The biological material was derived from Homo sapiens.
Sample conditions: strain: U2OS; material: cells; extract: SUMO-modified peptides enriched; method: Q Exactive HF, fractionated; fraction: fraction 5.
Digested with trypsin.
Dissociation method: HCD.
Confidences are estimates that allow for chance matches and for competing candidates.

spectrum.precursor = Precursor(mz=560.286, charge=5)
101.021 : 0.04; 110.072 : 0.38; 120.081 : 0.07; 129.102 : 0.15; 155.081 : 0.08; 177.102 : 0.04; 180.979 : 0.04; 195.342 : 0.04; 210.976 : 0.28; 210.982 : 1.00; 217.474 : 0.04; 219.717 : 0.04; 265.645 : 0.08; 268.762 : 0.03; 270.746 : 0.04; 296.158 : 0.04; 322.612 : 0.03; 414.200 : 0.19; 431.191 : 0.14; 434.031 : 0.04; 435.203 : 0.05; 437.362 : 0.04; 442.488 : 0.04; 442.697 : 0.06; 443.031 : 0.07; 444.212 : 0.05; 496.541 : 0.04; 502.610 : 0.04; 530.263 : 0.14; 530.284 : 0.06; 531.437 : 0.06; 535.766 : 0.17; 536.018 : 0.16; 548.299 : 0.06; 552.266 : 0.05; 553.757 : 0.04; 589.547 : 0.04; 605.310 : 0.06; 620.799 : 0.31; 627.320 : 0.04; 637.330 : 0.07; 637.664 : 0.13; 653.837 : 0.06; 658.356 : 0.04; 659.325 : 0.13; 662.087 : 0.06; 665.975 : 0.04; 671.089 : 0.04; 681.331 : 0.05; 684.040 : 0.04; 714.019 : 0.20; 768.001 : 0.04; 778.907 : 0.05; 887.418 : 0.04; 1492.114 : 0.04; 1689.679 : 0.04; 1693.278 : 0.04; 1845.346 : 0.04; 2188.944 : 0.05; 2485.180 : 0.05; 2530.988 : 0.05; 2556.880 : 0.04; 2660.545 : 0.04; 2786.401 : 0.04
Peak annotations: 530.284 is y4, 265.645 is y4^2, 659.325 is y5, 887.418 is y7, 444.212 is y7^2, 620.799 is y11^2, 414.200 is y11^3, 681.331 is y18^3, 155.081 is b2, 431.191 is b4, 530.263 is b5, 658.356 is b6, 605.310 is b11^2, 653.837 is b12^2, 778.907 is b14^2, 637.330 is b18^3, 435.203 is y7-18^2, 552.266 is internal-PPELD, 110.072 is imm H, 120.081 is imm F, 637.664 is b18^3 M+1
Sequence: PGFEVKPPELDPLHPAANPMEHFAR at M+1 (90%)
Modifications: none; Formula: C128H190N34O35S; Monoisotopic mass: 2795.3854 Da; Intensity explained: 39%; Cleavages seen: 11 of 24; From protein: Arginine-glutamic acid dipeptide repeats protein (RERE, Q9P2R6); Protein's organism: Homo sapiens; Measured neutral mass: 2796.394 Da (M+1 peak); Stretches of unproven order: P1-G2, F3-E4, P8-D11, L13-H14, P15-N18, P19-M20, H22-R25